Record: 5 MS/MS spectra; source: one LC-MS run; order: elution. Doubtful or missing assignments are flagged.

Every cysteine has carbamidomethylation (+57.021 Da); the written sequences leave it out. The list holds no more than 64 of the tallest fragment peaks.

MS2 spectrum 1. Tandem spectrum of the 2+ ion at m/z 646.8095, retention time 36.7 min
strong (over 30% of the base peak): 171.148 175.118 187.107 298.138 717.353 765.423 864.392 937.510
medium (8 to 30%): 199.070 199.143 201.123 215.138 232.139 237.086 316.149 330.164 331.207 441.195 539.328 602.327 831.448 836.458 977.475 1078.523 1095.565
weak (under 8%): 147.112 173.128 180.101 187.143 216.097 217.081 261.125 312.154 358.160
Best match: ESVLM[+15.9949]DGVN[+0.9840]VGR
Certainty: 95%
Chemical formula: C52H89N15O21S
Peak annotations: y1 at 175.118; b2-H2O at 199.070; b2 at 217.081; y2 at 232.139; b3-H2O at 298.138; b3 at 316.149; y3 at 331.207; y6 at 602.327; y7 at 717.353; y8 at 864.392; y9 at 977.475

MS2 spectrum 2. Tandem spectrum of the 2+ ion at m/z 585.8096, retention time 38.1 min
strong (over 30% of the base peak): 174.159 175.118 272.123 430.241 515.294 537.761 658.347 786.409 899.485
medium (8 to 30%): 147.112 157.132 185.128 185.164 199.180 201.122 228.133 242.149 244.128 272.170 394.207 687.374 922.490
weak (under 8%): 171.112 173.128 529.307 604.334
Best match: DGVLQQ[+0.9840]VGTPR
Certainty: 98%
Chemical formula: C49H83N15O18
Peak annotations: y1 at 175.118; int(LQ) at 242.149; a3 at 244.128; b3 at 272.123; y2 at 272.170; y4 at 430.241; y5 at 529.307; y6 at 658.347; y7 at 786.409; y8 at 899.485

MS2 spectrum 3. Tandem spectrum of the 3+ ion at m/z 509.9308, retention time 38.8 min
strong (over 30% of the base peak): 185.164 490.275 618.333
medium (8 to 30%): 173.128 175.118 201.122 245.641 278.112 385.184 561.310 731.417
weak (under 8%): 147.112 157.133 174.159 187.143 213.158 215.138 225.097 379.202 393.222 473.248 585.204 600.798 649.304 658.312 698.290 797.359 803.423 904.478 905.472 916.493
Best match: VIDHMEAIGAPFAR picked at isotope +1
Certainty: 99%
Chemical formula: C68H107N19O19S
Peak annotations: y1 at 175.118; a2 at 185.164; b2 at 213.158; y4(2+) at 245.641; y3 at 393.222; y4-NH3 at 473.248; y4 at 490.275; y5 at 561.310; y6 at 618.333; y12-NH3(2+) at 649.304; y7 at 731.417

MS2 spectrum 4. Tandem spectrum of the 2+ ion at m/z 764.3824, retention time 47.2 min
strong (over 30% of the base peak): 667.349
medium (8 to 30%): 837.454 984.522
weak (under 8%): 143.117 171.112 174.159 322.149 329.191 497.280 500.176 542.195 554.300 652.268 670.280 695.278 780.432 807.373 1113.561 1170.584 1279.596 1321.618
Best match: not identified

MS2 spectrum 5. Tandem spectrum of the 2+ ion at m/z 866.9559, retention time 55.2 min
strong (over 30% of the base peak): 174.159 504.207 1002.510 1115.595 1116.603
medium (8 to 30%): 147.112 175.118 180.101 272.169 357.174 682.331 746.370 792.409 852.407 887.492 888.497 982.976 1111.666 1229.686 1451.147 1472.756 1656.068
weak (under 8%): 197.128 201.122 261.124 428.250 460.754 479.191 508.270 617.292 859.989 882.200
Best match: LM[+15.9949]NEILDASNGLGAAVK picked at isotope +1
Certainty: 90%
Chemical formula: C73H126N20O26S
Peak annotations: y1 at 147.112; b2-CH4SO at 197.128; b2 at 261.124; int(NEI) at 357.174; y5-NH3 at 428.250; b4 at 504.207; b5 at 617.292; y10 at 887.492; y10 13C at 888.497; y11 at 1002.510; y12 at 1115.595; y12 13C at 1116.603

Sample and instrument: The peptides come from proteins digested with trypsin. The experiment used Q Exactive as its mass spectrometer.